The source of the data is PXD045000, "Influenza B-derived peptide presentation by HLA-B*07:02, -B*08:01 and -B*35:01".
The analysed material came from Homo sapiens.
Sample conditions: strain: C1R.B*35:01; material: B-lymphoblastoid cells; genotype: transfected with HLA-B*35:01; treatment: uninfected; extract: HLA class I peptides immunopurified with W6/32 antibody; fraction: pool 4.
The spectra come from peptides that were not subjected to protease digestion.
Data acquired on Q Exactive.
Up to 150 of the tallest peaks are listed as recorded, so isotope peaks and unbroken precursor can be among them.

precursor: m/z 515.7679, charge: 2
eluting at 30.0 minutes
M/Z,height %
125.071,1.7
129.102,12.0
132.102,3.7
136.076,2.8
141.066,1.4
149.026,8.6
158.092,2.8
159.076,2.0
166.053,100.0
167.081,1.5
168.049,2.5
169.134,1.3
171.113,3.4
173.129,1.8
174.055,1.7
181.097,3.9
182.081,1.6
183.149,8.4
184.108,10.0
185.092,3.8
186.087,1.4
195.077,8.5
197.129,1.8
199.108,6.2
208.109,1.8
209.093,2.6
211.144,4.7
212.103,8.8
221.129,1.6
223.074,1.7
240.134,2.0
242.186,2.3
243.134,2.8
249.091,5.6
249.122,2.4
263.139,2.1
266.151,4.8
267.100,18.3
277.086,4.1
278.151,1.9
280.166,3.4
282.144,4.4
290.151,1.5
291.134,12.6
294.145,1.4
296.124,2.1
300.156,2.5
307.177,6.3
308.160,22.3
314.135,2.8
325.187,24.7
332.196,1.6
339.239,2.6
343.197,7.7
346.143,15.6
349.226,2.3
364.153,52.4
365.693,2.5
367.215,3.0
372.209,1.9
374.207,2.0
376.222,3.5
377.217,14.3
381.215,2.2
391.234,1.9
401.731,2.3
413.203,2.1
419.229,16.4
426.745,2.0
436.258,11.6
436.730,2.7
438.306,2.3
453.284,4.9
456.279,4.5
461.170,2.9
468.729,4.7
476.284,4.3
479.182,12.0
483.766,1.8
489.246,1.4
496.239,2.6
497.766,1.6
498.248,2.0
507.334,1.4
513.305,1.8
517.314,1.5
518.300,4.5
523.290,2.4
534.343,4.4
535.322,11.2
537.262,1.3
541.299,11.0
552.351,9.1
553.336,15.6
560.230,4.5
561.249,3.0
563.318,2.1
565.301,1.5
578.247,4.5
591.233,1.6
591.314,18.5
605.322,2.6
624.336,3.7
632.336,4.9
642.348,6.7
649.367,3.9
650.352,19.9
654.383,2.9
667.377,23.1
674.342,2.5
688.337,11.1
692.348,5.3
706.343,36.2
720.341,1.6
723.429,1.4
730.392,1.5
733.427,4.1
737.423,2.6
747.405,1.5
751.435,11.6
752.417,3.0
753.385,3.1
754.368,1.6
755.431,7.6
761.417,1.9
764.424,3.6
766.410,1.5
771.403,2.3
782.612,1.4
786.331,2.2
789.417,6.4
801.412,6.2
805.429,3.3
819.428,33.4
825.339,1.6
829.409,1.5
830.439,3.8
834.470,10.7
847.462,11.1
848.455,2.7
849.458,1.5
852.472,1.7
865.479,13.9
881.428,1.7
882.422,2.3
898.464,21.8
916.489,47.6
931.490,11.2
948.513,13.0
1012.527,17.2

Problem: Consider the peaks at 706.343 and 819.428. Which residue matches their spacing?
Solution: That is a gap of 113.085, so it matches leucine or isoleucine (L/I) (residue mass 113.084).

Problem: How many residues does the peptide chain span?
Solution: 9 residues long.

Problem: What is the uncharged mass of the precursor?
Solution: Mass (neutral) 1029.521 Da, computed as (m/z − 1.00728) × 2.

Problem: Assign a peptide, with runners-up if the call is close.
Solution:
1. NPIKVDPTM[Oxidation] 0.99

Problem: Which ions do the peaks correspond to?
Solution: 166.053 y(1); 171.113 internal-PT-CO; 181.097 internal-PT-H2O; 183.149 internal-PI-CO; 184.108 a(2); 195.077 b(2)-NH3; 199.108 internal-PT; 211.144 internal-PI; 212.103 b(2); 242.186 internal-IK; 249.091 y(2)-H2O; 267.100 y(2); 296.124 internal-DPT-H2O; 300.156 y(3)-CH4SO; 307.177 b(3)-H2O; 308.160 b(3)-NH3; 314.135 internal-DPT; 325.187 b(3); 339.239 internal-PIK; 343.197 internal-KVD; 346.143 y(3)-H2O; 364.153 y(3); 374.207 b(7)-NH3²⁺; 413.203 internal-VDPT; 436.258 b(4)-NH3; 438.306 internal-PIKV; 453.284 b(4); 456.279 internal-IKVD; 461.170 y(4)-H2O; 479.182 y(4); 483.766 precursor-CH4SO²⁺; 534.343 b(5)-H2O; 535.322 b(5)-NH3; 552.351 b(5); 553.336 internal-PIKVD; 578.247 y(5); 642.348 y(6)-CH4SO; 649.367 b(6)-H2O; 650.352 b(6)-NH3; 667.377 b(6); 688.337 y(6)-H2O; 706.343 y(6); 747.405 b(7)-NH3; 755.431 y(7)-CH4SO; 764.424 b(7); 801.412 y(7)-H2O; 819.428 y(7); 847.462 b(8)-H2O; 848.455 b(8)-NH3; 849.458 b(8)-NH3 isotope; 865.479 b(8); 898.464 y(8)-H2O; 916.489 y(8)

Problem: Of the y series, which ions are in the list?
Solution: y1, y2, y3, y4, y5, y6, y7 and y8.

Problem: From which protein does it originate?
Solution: Protein mono-ADP-ribosyltransferase PARP14 (PARP14, Q460N5), residues 401 to 409.

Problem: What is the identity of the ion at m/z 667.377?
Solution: The signal at m/z 667.377 corresponds to b(6), namely the first 6 residues (NPIKVD), charge 1+.